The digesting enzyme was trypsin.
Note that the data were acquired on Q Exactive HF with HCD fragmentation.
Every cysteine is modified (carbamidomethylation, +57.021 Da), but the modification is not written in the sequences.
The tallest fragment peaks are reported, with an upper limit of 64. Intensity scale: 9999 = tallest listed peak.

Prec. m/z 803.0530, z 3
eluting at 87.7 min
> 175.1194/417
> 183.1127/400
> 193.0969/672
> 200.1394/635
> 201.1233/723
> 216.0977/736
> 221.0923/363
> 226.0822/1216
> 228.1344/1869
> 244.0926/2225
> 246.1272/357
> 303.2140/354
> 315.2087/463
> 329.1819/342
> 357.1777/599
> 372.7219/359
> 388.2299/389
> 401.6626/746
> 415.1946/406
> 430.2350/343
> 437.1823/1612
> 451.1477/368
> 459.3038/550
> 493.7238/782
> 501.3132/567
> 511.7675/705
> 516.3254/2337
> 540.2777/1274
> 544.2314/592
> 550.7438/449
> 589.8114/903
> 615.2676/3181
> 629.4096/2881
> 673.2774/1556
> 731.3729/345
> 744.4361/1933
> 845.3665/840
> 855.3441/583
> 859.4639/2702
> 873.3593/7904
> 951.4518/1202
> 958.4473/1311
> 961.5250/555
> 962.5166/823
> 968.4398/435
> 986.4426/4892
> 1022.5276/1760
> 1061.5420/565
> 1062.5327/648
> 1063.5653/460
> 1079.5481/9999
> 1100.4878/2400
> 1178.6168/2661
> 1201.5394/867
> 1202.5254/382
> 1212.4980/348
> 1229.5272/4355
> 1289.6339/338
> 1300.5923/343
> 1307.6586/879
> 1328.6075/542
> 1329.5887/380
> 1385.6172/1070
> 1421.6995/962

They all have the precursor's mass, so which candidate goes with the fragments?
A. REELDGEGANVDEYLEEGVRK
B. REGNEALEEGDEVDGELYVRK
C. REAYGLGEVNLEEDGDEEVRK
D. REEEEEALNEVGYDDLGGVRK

D fits best.

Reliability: 99%
Annotation: y10 1079.5481 | b7 873.3593 | b8 986.4426 | b10 1229.5272 | b10++ 615.2676 | y6 629.4096 | y8 859.4639 | y11 1178.6168 | b9 1100.4878 | y5 516.3254 | int(NE) 244.0926 | y7 744.4361 | int(LN) 228.1344 | y9 1022.5276 | b7++ 437.1823 | b5 673.2774 | a8 958.4473 | y10++ 540.2777 | int(NE-H2O) 226.0822 | b12 1385.6172 | y13 1421.6995 | y11++ 589.8114 | y12 1307.6586 | a10 1201.5394 | a7 845.3665 | b8++ 493.7238 | b6++ 401.6626 | int(NE-CO) 216.0977 | y9++ 511.7675 | int(GY-CO) 193.0969 | int(LN-CO) 200.1394 | int(LNE) 357.1777 | b4 544.2314 | b7-H2O 855.3441 | y10-H2O 1061.5420 | y4 459.3038 | b11 1328.6075 | y6++ 315.2087 | b9++ 550.7438 | b8-H2O 968.4398 | b3 415.1946 | int(GYDD) 451.1477 | int(GY) 221.0923 | y7++ 372.7219 | y2 303.2140 | b10-NH3 1212.4980 | y8++ 430.2350